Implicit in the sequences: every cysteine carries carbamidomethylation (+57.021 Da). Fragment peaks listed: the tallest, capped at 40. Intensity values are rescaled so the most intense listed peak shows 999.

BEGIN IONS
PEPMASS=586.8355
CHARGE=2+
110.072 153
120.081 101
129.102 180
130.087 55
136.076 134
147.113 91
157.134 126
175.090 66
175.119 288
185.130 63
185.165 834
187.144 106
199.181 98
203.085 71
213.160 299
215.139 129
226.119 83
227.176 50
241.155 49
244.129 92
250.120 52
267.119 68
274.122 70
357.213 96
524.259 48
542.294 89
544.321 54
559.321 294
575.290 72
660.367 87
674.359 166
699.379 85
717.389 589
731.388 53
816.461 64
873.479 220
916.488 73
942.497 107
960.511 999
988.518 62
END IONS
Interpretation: IVSGVGTPSTVR [0.99]
Elemental formula: C50H89N15O17
Theoretical neutral mass: 1171.6561 Da
Backbone bonds with an ion: 7 of 11
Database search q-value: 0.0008
Protein: Host cell factor 1 (LOC118270951, A0A2H1WX93)
Location: 522-533
Precursor neutral mass: 1171.656 Da
Labelled peaks:
y1	175.119
y5	559.321
y6	660.367
y7	717.389
y8	816.461
y9	873.479
y10	960.511
b2	213.160
b4	357.213
y5-NH3	542.294
y7-H2O	699.379
y10-H2O	942.497
a2	185.165
int. VSG-H2O	226.119
int. VSG	244.129

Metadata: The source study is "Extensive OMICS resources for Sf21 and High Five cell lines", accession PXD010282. Species listed for the study: Spodoptera frugiperda and Trichoplusia ni. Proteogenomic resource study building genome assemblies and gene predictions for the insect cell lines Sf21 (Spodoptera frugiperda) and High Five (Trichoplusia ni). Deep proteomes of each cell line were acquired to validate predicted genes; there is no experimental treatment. Sample details: strain: Sf21; material: cells; extract: tryptic peptides, high pH reversed-phase prefractionated; method: MaxQuant Andromeda peak list, HCD FTMS. The protease used was trypsin. Charge deconvolution was applied to those fragments whose charge was readable.